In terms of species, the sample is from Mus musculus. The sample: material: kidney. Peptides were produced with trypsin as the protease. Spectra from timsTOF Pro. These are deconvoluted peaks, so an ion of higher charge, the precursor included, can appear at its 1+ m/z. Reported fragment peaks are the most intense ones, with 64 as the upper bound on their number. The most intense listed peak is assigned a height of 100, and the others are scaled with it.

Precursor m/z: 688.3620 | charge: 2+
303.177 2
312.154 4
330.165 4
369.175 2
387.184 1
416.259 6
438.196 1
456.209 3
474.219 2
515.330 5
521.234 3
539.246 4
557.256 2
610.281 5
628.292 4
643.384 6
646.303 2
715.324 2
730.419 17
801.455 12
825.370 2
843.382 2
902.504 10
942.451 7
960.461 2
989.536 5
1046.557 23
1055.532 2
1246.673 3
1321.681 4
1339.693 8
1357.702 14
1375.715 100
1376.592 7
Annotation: 303.177: y(2) +QR | 416.259: y(3) +L | 515.330: y(4) +V | 643.384: y(5) +Q | 730.419: y(6) +S | 801.455: y(7) +A | 902.504: y(8) +T | 989.536: y(9) +S | 1046.557: y(10) +G | 1246.673: y(11) +K[Lactyl] | 330.165: b(2) +EK[Lactyl] | 387.184: b(3) +G | 474.219: b(4) +S | 646.303: b(6) +TA | 960.461: b(9) +SQV | 312.154: b(2)-H2O | 369.175: b(3)-H2O | 456.209: b(4)-H2O | 557.256: b(5)-H2O | 628.292: b(6)-H2O | 715.324: b(7)-H2O | 843.382: b(8)-H2O | 942.451: b(9)-H2O | 1055.532: b(10)-H2O | 1375.715: parent
Top hit: EK[Lactyl]GSTASQVLQR
ID confidence: 90%
PTMs: lactylation on K2
Chemical formula: C56H98N18O22
Mass error: -0.6 ppm
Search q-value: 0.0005
Protein match: Solute carrier family 25 member 3 (Slc25a3, Q8VEM8)
Protein's organism: Mus musculus
Precursor neutral mass: 1374.709 Da